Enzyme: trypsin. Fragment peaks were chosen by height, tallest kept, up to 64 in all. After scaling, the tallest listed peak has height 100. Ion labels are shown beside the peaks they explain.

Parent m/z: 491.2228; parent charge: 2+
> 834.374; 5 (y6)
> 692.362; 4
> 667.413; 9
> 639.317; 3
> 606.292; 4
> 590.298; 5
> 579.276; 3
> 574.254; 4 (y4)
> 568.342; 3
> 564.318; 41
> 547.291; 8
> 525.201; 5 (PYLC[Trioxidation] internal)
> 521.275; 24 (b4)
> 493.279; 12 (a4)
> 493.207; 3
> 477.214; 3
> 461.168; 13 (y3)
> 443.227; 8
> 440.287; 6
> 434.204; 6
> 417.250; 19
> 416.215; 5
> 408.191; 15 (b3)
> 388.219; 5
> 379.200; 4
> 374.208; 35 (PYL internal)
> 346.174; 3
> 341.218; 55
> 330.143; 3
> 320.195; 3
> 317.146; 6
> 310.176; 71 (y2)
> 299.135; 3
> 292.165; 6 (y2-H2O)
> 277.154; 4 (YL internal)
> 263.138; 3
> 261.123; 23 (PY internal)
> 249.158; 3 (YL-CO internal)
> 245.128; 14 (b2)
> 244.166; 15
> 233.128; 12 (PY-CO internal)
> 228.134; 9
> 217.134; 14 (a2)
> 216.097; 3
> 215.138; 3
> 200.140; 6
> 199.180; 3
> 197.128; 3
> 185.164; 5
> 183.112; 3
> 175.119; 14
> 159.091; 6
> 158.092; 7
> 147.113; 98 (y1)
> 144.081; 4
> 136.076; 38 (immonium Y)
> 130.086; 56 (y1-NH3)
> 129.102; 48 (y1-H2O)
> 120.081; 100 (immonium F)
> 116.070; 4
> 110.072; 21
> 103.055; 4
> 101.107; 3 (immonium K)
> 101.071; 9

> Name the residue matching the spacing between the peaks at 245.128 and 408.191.
The difference is 163.063, which corresponds to tyrosine (Y), residue mass 163.063.

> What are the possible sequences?
- FPYLC[Trioxidation]YK: 90%

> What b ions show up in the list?
b2, b3 and b4.

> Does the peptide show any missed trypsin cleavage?
Missed sites: 0.